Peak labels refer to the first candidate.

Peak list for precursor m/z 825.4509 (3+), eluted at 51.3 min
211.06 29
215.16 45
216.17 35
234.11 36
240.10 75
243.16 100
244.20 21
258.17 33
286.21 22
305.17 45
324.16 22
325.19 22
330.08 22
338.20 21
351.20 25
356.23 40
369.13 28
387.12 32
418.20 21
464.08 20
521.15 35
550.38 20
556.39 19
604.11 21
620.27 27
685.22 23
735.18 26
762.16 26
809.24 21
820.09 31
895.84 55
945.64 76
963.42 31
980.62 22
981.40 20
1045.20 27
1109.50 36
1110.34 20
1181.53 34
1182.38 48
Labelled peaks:
* 234.11 = y2
* 305.17 = y3
* 418.20 = y4
* 325.19 = y6^2
* 895.84 = y17^2
* 980.62 = y19^2
* 1109.50 = y21^2
* 387.12 = b3
* 963.42 = b18^2
* 240.10 = b2-H2O
* 369.13 = b3-H2O
* 258.17 = b2 or b4^2
* 685.22 = b6 or b12^2
* 735.18 = b13^2 or y7
Possible peptides:
1. EKEQAVSALREQVASLSVMIASK (confidence 99%)
Modifications: none; Molecular formula: C105H184N30O36S; Precursor mass error: +4.0 ppm; Matched intensity: 37%; Bonds covered: 9 of 22; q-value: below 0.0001; Protein: ATP synthase subunit b (atpF, P37814); Position in protein: 122-144; Taxon: Bacillus subtilis

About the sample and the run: Sample from Bacillus subtilis subsp. subtilis NCIB 3610 = ATCC 6051 = DSM 10. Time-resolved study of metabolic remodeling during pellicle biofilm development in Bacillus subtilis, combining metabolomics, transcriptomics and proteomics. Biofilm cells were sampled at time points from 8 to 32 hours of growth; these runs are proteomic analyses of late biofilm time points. Recorded for this sample: strain: NCIB 3610; material: pellicle biofilm cells; time: 28 h. The sample was digested using trypsin. Fragmentation = HCD. MS2 resolution: low (0.5 m/z tolerance).